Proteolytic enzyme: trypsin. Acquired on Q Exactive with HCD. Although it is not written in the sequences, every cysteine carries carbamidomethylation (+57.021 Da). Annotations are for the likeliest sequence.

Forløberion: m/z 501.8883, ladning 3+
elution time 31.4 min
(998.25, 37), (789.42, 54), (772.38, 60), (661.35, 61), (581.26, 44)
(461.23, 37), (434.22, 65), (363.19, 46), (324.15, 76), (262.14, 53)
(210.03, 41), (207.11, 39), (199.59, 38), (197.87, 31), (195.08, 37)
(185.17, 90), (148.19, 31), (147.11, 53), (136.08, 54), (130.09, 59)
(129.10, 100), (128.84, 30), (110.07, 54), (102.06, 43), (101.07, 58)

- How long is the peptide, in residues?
  Length: 12 residues.

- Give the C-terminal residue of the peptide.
  K (lysine).

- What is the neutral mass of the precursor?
  By the relation M = (m/z − 1.00728) × 3, M is 1502.643 Da.

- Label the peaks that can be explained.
  147.11 y(1) +K, 262.14 y(2) +D, 363.19 y(3) +T, 434.22 y(4) +A, 581.26 y(5) +M[Oxidation], 324.15 b(2) +WH, 129.10 y(1)-H2O, 130.09 y(1)-NH3, 101.07 imm. Q, 102.06 imm. E, 110.07 imm. H

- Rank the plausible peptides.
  {"WHLNEDQM[Oxidation]ATDK": 0.99}

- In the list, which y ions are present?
  y1, y2, y3, y4 and y5.

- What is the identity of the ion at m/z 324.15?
  m/z: 324.15 | Ion: b(2) | Description: the first 2 residues (WH), charge 1+